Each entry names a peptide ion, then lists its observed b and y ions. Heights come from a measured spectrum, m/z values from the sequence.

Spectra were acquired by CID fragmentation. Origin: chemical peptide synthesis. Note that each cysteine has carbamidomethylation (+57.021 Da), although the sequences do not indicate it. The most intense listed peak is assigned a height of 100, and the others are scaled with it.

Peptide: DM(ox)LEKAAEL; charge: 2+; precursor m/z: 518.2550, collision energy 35
(261.145, 15)[y2] (263.070, 37)[b2] (266.160, 1)[y5++] (332.182, 5)[y3]
(352.668, 2)[b6++] (376.154, 21)[b3] (387.224, 64)[y7++] (388.186, 11)[b7++]
(403.219, 13)[y4] (452.708, 100)[b8++] (460.742, 10)[y8++] (505.196, 28)[b4]
(531.314, 21)[y5] (633.291, 7)[b5] (660.356, 37)[y6] (704.328, 13)[b6]
(773.440, 67)[y7] (775.365, 66)[b7] (904.408, 99)[b8]

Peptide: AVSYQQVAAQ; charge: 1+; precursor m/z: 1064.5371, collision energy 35
(516.278, 4)[y5] (549.267, 2)[b5] (644.336, 4)[y6] (677.325, 14)[b6]
(776.394, 44)[b7] (807.400, 3)[y7] (847.431, 44)[b8] (894.432, 7)[y8]
(918.468, 100)[b9]

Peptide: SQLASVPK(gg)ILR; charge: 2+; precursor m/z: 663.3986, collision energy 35
(216.098, 9)[b2] (288.203, 3)[y2] (329.182, 13)[b3] (370.742, 4)[y5++]
(400.219, 10)[b4] (401.287, 4)[y3] (463.793, 2)[y7++] (487.251, 6)[b5]
(499.311, 2)[y8++] (519.801, 2)[b9++] (555.853, 19)[y9++] (576.343, 4)[b10++]
(586.320, 14)[b6] (619.883, 6)[y10++] (643.425, 4)[y4] (683.372, 2)[b7]
(740.478, 100)[y5] (839.546, 15)[y6] (925.510, 1)[b8] (926.578, 35)[y7]
(997.615, 22)[y8] (1038.594, 3)[b9] (1110.699, 12)[y9] (1151.678, 3)[b10]

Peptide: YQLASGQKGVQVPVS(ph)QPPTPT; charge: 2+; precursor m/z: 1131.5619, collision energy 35
(405.213, 2)[b3] (512.271, 52)[y5] (748.362, 3)[b7] (807.328, 2)[y7]
(875.930, 1)[b16++] (876.457, 7)[b8] (906.397, 24)[y8] (986.001, 3)[y19++]
(1003.450, 56)[y9] (1023.506, 5)[b19++] (1032.547, 15)[b10] (1050.030, 8)[y20++]
(1102.518, 11)[y10] (1160.606, 12)[b11] (1230.577, 3)[y11] (1259.674, 100)[b12]
(1386.667, 3)[y13] (1455.795, 9)[b14] (1750.852, 7)[b16] (1786.874, 1)[y17]

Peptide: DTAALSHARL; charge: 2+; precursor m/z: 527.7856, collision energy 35
(217.082, 5)[b2] (288.203, 29)[y2] (292.169, 3)[y5++] (348.711, 11)[y6++]
(359.156, 55)[b4] (384.230, 24)[y7++] (419.748, 52)[y8++] (462.238, 63)[b9++]
(470.272, 41)[y9++] (472.240, 16)[b5] (496.299, 47)[y4] (559.272, 7)[b6]
(583.331, 100)[y5] (696.415, 66)[y6] (767.452, 34)[y7] (838.489, 13)[y8]

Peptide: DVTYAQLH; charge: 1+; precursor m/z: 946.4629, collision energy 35
(269.161, 1)[y2] (397.219, 9)[y3] (468.257, 15)[y4] (479.214, 5)[b4]
(550.251, 22)[b5] (631.320, 20)[y5] (678.309, 30)[b6] (732.367, 31)[y6]
(791.393, 100)[b7] (831.436, 31)[y7]

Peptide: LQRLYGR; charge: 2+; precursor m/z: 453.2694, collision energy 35
(175.119, 26)[y1] (232.140, 25)[y2] (242.150, 26)[b2] (332.698, 24)[y5++]
(337.703, 3)[b5++] (366.214, 4)[b6++] (395.204, 48)[y3] (396.727, 21)[y6++]
(398.251, 43)[b3] (508.288, 100)[y4] (511.335, 17)[b4] (664.389, 6)[y5]
(674.398, 40)[b5] (731.420, 55)[b6]

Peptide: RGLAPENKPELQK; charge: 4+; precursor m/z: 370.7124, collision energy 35
(199.629, 4)[b4++] (248.156, 1)[b5++] (312.677, 1)[b6++] (327.214, 21)[b3]
(361.533, 100)[y9+++] (385.212, 2)[y10+++] (398.251, 32)[b4] (428.748, 4)[y7++]
(441.914, 3)[y12+++] (493.269, 4)[y8++] (541.796, 40)[y9++]

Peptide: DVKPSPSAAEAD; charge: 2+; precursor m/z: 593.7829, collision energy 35
(205.082, 13)[y2] (215.103, 4)[b2] (312.671, 2)[b6++] (334.124, 6)[y3]
(343.198, 20)[b3] (356.187, 4)[b7++] (391.706, 2)[b8++] (405.162, 13)[y4]
(427.224, 9)[b9++] (440.250, 9)[b4] (476.199, 13)[y5] (486.735, 19)[y10++]
(491.746, 49)[b10++] (527.282, 100)[b5] (536.269, 21)[y11++] (563.231, 16)[y6]
(660.284, 9)[y7] (711.367, 19)[b7] (747.316, 3)[y8] (782.404, 31)[b8]
(844.368, 84)[y9] (853.441, 22)[b9] (972.463, 24)[y10] (982.484, 41)[b10]
(1053.521, 2)[b11]

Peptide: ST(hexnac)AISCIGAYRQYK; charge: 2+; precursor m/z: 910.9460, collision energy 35
(310.176, 13)[y2] (438.235, 13)[y3] (463.203, 2)[b3] (499.775, 1)[y8++]
(576.288, 6)[b4] (579.790, 4)[y9++] (594.336, 48)[y4] (623.306, 22)[y10++]
(663.320, 2)[b5] (679.848, 50)[y11++] (715.366, 63)[y12++] (756.362, 9)[b12++]
(757.399, 49)[y5] (823.350, 3)[b6] (828.436, 28)[y6] (837.893, 9)[b13++]
(867.430, 30)[y13++] (885.458, 100)[y7] (998.542, 31)[y8] (1064.493, 1)[b9]
(1158.572, 29)[y9] (1227.556, 3)[b10] (1245.604, 96)[y10] (1358.688, 12)[y11]
(1383.657, 13)[b11] (1429.726, 9)[y12] (1511.716, 8)[b12] (1674.779, 8)[b13]

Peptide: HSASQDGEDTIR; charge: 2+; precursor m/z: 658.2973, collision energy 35
(225.098, 2)[b2] (288.203, 1)[y2] (296.135, 3)[b3] (383.167, 6)[b4]
(389.251, 1)[y3] (464.176, 1)[b9++] (511.226, 22)[b5] (514.699, 30)[b10++]
(546.252, 2)[y10++] (571.241, 70)[b11++] (589.768, 4)[y11++] (626.253, 31)[b6]
(633.320, 5)[y5] (683.274, 8)[b7] (690.342, 13)[y6] (805.369, 17)[y7]
(812.317, 24)[b8] (927.344, 15)[b9] (933.427, 5)[y8] (1020.459, 11)[y9]
(1028.392, 35)[b10] (1091.496, 2)[y10] (1141.476, 100)[b11]

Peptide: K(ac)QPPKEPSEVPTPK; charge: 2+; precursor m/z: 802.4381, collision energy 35
(244.166, 1)[y2] (299.171, 7)[b2] (396.224, 1)[b3] (424.237, 4)[b7++]
(442.266, 3)[y4] (541.334, 6)[y5] (556.303, 2)[y10++] (604.830, 1)[y11++]
(653.356, 100)[y12++] (750.414, 2)[b6] (757.409, 2)[y7] (854.462, 8)[y8]
(983.504, 2)[y9] (1063.542, 4)[b9] (1111.599, 2)[y10] (1162.610, 8)[b10]
(1208.652, 5)[y11] (1305.705, 39)[y12] (1360.711, 3)[b12]

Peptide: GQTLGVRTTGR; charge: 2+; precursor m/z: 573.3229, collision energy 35
(175.119, 15)[y1] (186.087, 17)[b2] (232.140, 6)[y2] (287.135, 25)[b3]
(295.672, 3)[y5++] (333.188, 10)[y3] (345.206, 3)[y6++] (373.717, 3)[y7++]
(400.219, 3)[b4] (430.259, 15)[y8++] (434.236, 50)[y4] (457.241, 4)[b5]
(480.783, 25)[y9++] (544.812, 4)[y10++] (556.309, 100)[b6] (590.337, 8)[y5]
(689.405, 3)[y6] (712.410, 24)[b7] (746.427, 11)[y7] (813.458, 8)[b8]
(859.511, 6)[y8] (914.505, 10)[b9] (960.559, 4)[y9] (971.527, 35)[b10]

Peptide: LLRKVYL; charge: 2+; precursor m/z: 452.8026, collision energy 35
(132.102, 3)[y1] (227.175, 4)[b2] (295.165, 29)[y2] (305.724, 5)[b5++]
(339.719, 2)[y5++] (383.277, 3)[b3] (387.255, 100)[b6++] (394.234, 3)[y3]
(396.261, 77)[y6++] (511.371, 12)[b4] (522.329, 2)[y4] (610.440, 45)[b5]
(678.430, 11)[y5] (773.503, 16)[b6] (791.514, 7)[y6]